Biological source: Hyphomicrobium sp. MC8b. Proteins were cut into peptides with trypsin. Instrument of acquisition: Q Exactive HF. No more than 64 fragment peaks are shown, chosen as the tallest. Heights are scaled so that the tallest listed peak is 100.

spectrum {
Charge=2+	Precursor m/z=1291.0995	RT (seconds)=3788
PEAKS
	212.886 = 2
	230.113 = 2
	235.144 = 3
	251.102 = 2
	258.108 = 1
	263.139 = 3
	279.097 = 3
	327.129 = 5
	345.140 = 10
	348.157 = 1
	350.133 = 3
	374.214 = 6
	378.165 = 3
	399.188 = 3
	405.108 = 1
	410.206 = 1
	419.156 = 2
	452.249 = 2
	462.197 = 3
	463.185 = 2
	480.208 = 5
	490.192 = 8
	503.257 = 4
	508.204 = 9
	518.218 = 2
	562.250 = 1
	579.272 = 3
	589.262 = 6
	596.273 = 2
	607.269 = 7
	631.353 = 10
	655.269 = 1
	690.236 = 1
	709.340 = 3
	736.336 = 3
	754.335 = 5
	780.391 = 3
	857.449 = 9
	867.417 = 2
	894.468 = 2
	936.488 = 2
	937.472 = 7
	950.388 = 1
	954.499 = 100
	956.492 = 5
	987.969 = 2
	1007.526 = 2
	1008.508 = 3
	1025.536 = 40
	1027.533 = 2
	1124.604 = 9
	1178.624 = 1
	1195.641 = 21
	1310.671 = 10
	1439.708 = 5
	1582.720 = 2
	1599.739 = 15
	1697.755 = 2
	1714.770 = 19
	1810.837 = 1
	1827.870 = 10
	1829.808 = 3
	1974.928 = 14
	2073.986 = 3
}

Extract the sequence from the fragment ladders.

The precursor m/z of 1291.0995 at charge 2+ translates to a neutral mass of 2580.184 Da.

Beginning at water plus a proton (19.018), read the y ions from the C-terminus:
y? 374.214: +355.196 = an unresolved gap
y? 503.257: +129.043 = E
y? 631.353: +128.096 = K
y? 857.449: +226.096 = a gap, perhaps E + P
y? 954.499: +97.050 = P
y? 1025.536: +71.037 = A
y? 1124.604: +99.068 = V
y? 1195.641: +71.037 = A
y? 1310.671: +115.030 = D
y? 1439.708: +129.037 = E
y? 1599.739: +160.031 = C(+57.02)
y? 1714.770: +115.031 = D
y? 1827.870: +113.100 = L/I
y? 1974.928: +147.058 = F
y? 2073.986: +99.058 = V
Mass difference, last y ion to MH+: 507.21 = an unresolved gap

b series (read from the N-terminus; start 1.007, a proton):
b? 230.113: +229.106 = a gap, perhaps Q + T
b? 345.140: +115.027 = D
b? 508.204: +163.064 = Y
b? 607.269: +99.065 = V
b? 754.335: +147.066 = F
b? 867.417: +113.082 = L/I

Result: [gap 229.106]DYVFLDC[Carbamidomethyl]EDAVAP[gap 226.096]KE[gap 355.196], incomplete where a mass is shown. Leu and Ile weigh the same, so both are written L.

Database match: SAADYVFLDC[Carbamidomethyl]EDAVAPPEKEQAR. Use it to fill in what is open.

229.106 = SAA (calculated 229.106)
226.096 = PE (calculated 226.095)
355.196 = QAR (calculated 355.197)
The peptide's calculated mass is 2580.180 Da.

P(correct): 99%
Fragment matches: 230.113 b3, 235.144 int. YV-CO, 251.102 int. DY-CO, 258.108 int. EQ, 263.139 int. YV, 279.097 int. DY, 327.129 b4-H2O, 345.140 b4, 350.133 int. ADY, 374.214 y3, 378.165 int. DYV, 405.108 int. DC[Carbamidomethyl]E, 410.206 int. YVF, 452.249 int. PPEK, 480.208 a5, 490.192 b5-H2O, 503.257 y4, 508.204 b5, 589.262 b6-H2O, 607.269 b6, 631.353 y5, 736.336 b7-H2O, 754.335 b7, 857.449 y7, 867.417 b8, 936.488 y8-H2O, 937.472 y8-NH3, 954.499 y8, 987.969 y17++, 1007.526 y9-H2O, 1008.508 y9-NH3, 1025.536 y9, 1124.604 y10, 1178.624 y11-NH3, 1195.641 y11, 1310.671 y12, 1439.708 y13, 1582.720 y14-NH3, 1599.739 y14, 1697.755 y15-NH3, 1714.770 y15, 1810.837 y16-NH3, 1827.870 y16, 1974.928 y17, 2073.986 y18